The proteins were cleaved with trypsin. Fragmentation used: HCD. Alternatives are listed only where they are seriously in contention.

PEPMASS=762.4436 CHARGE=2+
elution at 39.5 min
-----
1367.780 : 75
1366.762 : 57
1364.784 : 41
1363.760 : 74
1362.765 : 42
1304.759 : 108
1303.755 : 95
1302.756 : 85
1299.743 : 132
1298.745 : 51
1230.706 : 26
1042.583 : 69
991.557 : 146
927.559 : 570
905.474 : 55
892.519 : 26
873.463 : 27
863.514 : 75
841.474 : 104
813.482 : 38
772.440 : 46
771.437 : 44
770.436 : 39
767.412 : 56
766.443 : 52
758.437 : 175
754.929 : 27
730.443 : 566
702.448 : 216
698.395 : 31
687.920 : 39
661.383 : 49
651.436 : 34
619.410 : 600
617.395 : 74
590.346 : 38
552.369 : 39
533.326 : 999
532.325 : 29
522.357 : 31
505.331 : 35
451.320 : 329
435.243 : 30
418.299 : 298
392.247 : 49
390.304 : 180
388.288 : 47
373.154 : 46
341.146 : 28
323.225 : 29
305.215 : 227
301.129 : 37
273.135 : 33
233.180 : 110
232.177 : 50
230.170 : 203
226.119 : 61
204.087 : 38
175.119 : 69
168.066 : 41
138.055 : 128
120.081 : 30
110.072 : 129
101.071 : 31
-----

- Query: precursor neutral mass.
  First m/z − 1.00728, then × 2: 1522.873 Da.

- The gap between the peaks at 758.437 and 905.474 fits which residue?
  Measured gap 147.037 versus residue mass 147.035: a match to methionine (M) with oxidation.

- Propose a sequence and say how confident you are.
  (+304.21)-IDPQM(+15.99)PAK(+304.21)
Posterior probability: 99%
Other possibilities: -

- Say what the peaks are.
  101.071 is immonium Q, 305.215 is whole tag, 341.146 is int(DPQ), 373.154 is int(PQM(+15.99)), 390.304 is a1, 418.299 is b1, 451.320 is y1, 505.331 is a2, 522.357 is y2, 533.326 is b2, 619.410 is y3, 702.448 is y4-CH4SO, 730.443 is a4, 758.437 is b4, 766.443 is y4, 841.474 is b5-CH4SO, 905.474 is b5, 927.559 is y6-CH4SO, 991.557 is y6, 1042.583 is y7-CH4SO

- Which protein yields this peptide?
  Bridge-like lipid transfer protein family member 2 (BLTP2, Q14667, Homo sapiens), residues 1493 to 1500.

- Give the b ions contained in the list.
  b1, b2, b4 and b5.

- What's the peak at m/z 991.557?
  m/z 991.557, ion y6, the last 6 residues (PQMPAK), charge 1+.

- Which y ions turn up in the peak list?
  y1, y2, y3, y4 and y6.